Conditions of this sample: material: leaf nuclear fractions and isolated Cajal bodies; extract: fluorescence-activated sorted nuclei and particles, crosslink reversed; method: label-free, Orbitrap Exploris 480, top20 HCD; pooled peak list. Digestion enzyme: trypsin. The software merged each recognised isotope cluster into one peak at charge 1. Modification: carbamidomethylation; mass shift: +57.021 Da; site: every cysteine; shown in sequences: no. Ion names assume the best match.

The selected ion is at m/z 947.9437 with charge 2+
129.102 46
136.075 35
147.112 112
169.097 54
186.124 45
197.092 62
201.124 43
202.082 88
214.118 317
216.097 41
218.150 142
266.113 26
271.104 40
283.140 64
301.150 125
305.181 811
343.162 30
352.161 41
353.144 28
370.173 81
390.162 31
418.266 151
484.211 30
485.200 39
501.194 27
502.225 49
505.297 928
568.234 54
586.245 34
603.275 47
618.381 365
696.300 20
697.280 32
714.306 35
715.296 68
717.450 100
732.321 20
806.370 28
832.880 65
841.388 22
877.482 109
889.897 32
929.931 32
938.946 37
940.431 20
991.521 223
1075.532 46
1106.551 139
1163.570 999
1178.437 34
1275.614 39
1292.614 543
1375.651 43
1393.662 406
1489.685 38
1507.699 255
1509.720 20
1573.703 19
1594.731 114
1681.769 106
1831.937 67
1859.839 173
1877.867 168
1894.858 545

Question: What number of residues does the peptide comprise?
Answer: Its length is 18 residues.

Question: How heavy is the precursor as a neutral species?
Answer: Applying (m/z − 1.00728) × 2 yields 1893.873 Da.

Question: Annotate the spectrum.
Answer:
m/z 147.11: y1 +K
m/z 218.15: y2 +A
m/z 305.18: y3 +S
m/z 418.27: y4 +I
m/z 505.30: y5 +S
m/z 618.38: y6 +I
m/z 717.45: y7 +V
m/z 877.48: y8 +C
m/z 991.52: y9 +N
m/z 1106.55: y10 +D
m/z 1163.57: y11 +G
m/z 1292.61: y12 +E
m/z 1393.66: y13 +T
m/z 1507.70: y14 +N
m/z 1594.73: y15 +S
m/z 1681.77: y16 +S
m/z 841.39: y16^2
m/z 214.12: b2 +VN
m/z 301.15: b3 +S
m/z 502.23: b5 +SN
m/z 603.28: b6 +T
m/z 732.32: b7 +E
m/z 1178.44: b11
m/z 129.10: y1-H2O
m/z 201.12: y2-NH3
m/z 1375.65: y13-H2O
m/z 1489.69: y14-H2O
m/z 832.88: y16-NH3^2
m/z 889.90: y17-NH3^2
m/z 197.09: b2-NH3
m/z 283.14: b3-H2O
m/z 370.17: b4-H2O
m/z 484.21: b5-H2O
m/z 485.20: b5-NH3
m/z 586.25: b6-NH3
m/z 714.31: b7-H2O
m/z 186.12: a2
m/z 938.95: precursor-H2O^2
m/z 202.08: int NS
m/z 216.10: int NT
m/z 390.16: int SSNT

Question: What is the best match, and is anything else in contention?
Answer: VNSSNTEGDNCVISISAK
Estimated confidence: 99%

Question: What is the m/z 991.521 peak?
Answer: m/z 991.521 = y9; the last 9 residues (NCVISISAK), charge 1+.

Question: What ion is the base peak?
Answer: That's y11 at m/z 1163.570, in other words the last 11 residues (GDNCVISISAK), charge 1+.

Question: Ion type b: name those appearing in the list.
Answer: b2, b3, b5, b6, b7 and b11.

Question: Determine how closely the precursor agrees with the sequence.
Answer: Expected m/z 947.9442; deviation -0.5 ppm.